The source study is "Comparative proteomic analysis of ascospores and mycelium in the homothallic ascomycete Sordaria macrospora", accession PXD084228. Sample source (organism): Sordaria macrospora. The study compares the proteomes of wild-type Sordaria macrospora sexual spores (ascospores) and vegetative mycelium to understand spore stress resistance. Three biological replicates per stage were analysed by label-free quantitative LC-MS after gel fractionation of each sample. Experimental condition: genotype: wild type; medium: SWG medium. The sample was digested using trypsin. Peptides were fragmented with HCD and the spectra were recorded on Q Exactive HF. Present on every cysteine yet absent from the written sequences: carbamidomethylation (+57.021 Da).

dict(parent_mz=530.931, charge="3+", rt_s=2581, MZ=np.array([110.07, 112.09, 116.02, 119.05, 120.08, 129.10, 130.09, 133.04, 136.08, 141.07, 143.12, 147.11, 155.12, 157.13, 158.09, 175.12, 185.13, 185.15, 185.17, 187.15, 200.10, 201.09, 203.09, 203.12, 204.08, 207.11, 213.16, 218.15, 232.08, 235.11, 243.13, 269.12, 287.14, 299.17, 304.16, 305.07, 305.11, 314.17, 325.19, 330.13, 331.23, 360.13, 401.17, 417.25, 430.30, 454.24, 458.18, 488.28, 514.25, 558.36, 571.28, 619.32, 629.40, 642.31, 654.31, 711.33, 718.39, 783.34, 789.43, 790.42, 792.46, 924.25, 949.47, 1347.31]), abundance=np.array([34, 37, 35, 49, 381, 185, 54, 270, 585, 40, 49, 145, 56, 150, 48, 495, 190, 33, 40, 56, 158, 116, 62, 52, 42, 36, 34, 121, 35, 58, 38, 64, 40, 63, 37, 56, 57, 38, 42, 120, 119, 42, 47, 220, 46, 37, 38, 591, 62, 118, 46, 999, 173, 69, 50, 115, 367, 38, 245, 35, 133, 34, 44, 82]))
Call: IAEEAGACAVMALER
Conf.: 0.90
Not ruled out: none
PTMs: only the fixed ones; Chemical formula: C65H111N19O23S2; Calculated monoisotopic mass: 1589.7542 Da; Measured neutral mass: 1589.771 Da
Peak annotations: 175.12 = y1, 304.16 = y2, 417.25 = y3, 488.28 = y4, 619.32 = y5, 718.39 = y6, 789.43 = y7, 949.47 = y8, 185.13 = b2, 314.17 = b3, 514.25 = b5, 571.28 = b6, 642.31 = b7, 158.09 = y1-NH3, 287.14 = y2-NH3, 157.13 = a2, 200.10 = internal-AGA, 201.09 = internal-AE, 203.09 = internal-MA, 204.08 = internal-AC-CO, 232.08 = internal-AC, 243.13 = internal-LE, 330.13 = internal-AEE, 360.13 = internal-AGAC, 401.17 = internal-AEEA, 112.09 = Imm-R-NH3, 133.04 = Imm-C(cam)